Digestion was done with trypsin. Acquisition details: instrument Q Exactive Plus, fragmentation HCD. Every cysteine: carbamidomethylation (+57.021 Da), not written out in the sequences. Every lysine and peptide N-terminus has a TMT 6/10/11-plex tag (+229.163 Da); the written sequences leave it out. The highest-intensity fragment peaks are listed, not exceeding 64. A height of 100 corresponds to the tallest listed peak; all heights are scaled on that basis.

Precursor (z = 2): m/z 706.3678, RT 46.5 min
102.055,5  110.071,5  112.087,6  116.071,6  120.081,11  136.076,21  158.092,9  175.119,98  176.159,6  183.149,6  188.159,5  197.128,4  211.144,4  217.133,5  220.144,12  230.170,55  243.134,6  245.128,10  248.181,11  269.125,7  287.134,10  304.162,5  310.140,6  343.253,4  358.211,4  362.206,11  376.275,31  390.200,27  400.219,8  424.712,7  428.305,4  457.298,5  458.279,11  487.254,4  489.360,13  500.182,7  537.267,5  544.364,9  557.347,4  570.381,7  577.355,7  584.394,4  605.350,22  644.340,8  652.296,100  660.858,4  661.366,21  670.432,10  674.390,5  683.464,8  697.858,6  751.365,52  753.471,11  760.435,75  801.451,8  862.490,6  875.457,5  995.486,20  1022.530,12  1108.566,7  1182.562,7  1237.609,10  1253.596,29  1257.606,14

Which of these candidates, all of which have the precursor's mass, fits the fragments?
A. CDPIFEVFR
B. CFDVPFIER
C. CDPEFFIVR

Select B (CFDVPFIER).

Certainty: almost certain, 99%
Peak labels: 102.06 -> imm E | 112.09 -> imm R-NH3 | 120.08 -> imm F | 158.09 -> y1-NH3 | 175.12 -> y1 | 197.13 -> int(VP) | 217.13 -> int(PF-CO) | 230.17 -> intact tag | 243.13 -> int(IE) | 245.13 -> int(PF) | 287.13 -> y2-NH3 | 304.16 -> y2 | 358.21 -> int(PFI) | 362.21 -> a1 | 390.20 -> b1 | 400.22 -> y3-NH3 | 487.25 -> int(PFIE) | 537.27 -> b2 | 644.34 -> y5-NH3 | 652.30 -> b3 | 661.37 -> y5 | 697.86 -> precursor-NH3 2+ | 751.37 -> b4 | 760.44 -> y6 | 875.46 -> y7 | 995.49 -> b6 | 1022.53 -> y8 | 1108.57 -> b7 | 1237.61 -> b8